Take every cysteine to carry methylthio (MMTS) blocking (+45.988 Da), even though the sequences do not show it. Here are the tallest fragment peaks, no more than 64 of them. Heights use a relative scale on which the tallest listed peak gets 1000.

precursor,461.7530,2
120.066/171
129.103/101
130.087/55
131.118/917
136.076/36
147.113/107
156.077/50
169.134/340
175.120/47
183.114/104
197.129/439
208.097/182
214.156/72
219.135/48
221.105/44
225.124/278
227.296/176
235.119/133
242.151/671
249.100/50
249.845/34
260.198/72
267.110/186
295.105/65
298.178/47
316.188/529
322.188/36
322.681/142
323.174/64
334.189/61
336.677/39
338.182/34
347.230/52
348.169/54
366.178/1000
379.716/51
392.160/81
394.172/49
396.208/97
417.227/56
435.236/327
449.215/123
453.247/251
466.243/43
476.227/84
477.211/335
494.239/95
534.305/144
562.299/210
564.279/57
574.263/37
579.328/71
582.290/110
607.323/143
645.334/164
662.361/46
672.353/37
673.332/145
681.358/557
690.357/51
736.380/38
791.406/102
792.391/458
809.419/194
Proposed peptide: LQVEHPVT
ID confidence: possible
Other possibilities: IQVEHPVT, possible
Leucine and isoleucine cannot be told apart here.
Annotated peaks, taking the likeliest candidate: y1 = 120.07; y2 = 219.14; y3 = 316.19; y4 = 453.25; y5 = 582.29; y6 = 681.36; y7 = 809.42; b2 = 242.15; b5 = 607.32; y3-H2O = 298.18; y4-H2O = 435.24; y5-H2O = 564.28; y7-H2O = 791.41; y7-NH3 = 792.39; y7-H2O++ = 396.21; b2-NH3 = 225.12; a2 = 214.16; a5 = 579.33; internal HPV = 334.19; internal VEH-H2O = 348.17; internal VEH = 366.18; internal QVEH = 494.24

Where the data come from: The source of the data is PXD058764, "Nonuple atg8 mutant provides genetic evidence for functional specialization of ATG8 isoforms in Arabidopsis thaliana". The sample originates from Arabidopsis thaliana. The sample: strain: Col-0; material: seedlings, 7-day-old; extract: streptavidin pull-down of biotinylated proteins, on-bead trypsin digest. The protein sample was treated with trypsin for digestion. MS2 spectra: HCD, acquired on Orbitrap Exploris 480.